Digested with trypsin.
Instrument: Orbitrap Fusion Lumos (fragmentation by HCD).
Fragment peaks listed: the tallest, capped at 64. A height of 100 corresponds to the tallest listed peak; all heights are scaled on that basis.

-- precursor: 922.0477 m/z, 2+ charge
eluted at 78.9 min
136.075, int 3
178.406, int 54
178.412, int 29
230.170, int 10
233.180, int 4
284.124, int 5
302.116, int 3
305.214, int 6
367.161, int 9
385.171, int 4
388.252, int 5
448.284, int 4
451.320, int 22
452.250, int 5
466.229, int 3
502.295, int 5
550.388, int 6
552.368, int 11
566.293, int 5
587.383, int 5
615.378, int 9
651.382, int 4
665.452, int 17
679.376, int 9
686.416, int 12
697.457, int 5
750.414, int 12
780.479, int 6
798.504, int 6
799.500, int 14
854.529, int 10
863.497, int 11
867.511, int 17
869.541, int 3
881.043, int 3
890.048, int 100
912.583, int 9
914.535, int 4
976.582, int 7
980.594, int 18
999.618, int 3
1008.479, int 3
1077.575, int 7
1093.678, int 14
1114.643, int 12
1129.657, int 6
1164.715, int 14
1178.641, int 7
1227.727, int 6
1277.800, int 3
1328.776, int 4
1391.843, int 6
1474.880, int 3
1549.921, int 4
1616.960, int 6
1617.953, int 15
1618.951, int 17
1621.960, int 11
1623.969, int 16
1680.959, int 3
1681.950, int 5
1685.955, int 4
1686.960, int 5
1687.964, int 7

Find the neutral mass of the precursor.
From (m/z − 1.00728) × 2 we get 1842.081 Da.

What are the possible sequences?
(tmtpro)-M(ox)NIALLSDLTK(tmtpro)
Posterior probability: 0.99
Lower-ranked matches: -

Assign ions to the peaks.
451.320 y1 | 552.368 y2 | 665.452 y3 | 780.479 y4 | 867.511 y5 | 980.594 y6 | 1093.678 y7 | 1164.715 y8 | 1277.800 y9 | 1391.843 y10 | 452.250 b1 | 566.293 b2 | 679.376 b3 | 750.414 b4 | 863.497 b5 | 976.582 b6 | 1178.641 b8 | 502.295 b2-CH4SO | 615.378 b3-CH4SO | 686.416 b4-CH4SO | 799.500 b5-CH4SO | 912.583 b6-CH4SO | 999.618 b7-CH4SO | 1114.643 b8-CH4SO | 1227.727 b9-CH4SO | 1328.776 b10-CH4SO | 651.382 a3 | 890.048 p-CH4SO 2+ | 305.214 whole tag